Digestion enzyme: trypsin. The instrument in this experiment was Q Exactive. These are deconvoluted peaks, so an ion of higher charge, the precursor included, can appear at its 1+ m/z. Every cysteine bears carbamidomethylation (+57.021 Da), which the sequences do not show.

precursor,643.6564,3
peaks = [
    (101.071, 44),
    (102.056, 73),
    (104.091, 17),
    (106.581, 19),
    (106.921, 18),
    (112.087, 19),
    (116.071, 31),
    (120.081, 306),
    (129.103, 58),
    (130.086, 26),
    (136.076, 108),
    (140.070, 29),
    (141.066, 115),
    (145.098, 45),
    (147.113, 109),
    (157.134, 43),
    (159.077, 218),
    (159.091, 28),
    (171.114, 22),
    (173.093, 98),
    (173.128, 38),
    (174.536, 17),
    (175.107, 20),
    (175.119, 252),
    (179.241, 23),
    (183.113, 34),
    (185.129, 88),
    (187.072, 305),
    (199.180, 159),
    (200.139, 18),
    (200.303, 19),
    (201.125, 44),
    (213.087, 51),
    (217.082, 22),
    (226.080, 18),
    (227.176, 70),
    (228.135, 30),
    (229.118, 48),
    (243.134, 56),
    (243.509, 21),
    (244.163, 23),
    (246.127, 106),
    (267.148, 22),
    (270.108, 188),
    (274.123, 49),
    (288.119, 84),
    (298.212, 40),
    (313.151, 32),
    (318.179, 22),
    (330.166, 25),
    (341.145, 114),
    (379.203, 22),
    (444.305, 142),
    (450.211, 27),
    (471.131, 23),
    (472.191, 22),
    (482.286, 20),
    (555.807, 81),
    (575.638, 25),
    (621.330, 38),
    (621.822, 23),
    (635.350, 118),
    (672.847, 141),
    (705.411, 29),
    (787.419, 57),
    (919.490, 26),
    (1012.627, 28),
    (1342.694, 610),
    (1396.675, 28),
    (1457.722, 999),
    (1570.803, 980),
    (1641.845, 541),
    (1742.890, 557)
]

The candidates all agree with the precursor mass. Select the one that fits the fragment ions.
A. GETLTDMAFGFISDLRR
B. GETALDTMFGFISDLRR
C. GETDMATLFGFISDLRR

The answer is B, GETALDTMFGFISDLRR.

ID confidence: 99%
Fragment ions: 175.119 (y1); 444.305 (y3); 555.807 (y9(2+)); 621.330 (y10(2+)); 1342.694 (y11); 1457.722 (y12); 1570.803 (y13); 1641.845 (y14); 1742.890 (y15); 187.072 (b2); 288.119 (b3); 270.108 (b3-H2O); 341.145 (b4-H2O); 159.077 (a2); 145.098 (TA-CO internal); 157.134 (AL-CO internal); 173.093 (TA internal); 173.128 (IS-CO internal); 183.113 (IS-H2O internal); 185.129 (AL internal); 201.125 (IS internal); 217.082 (DT internal); 229.118 (LD internal); 318.179 (GFI internal); 330.166 (LDT internal); 102.056 (imm. E); 112.087 (imm. R-NH3); 120.081 (imm. F)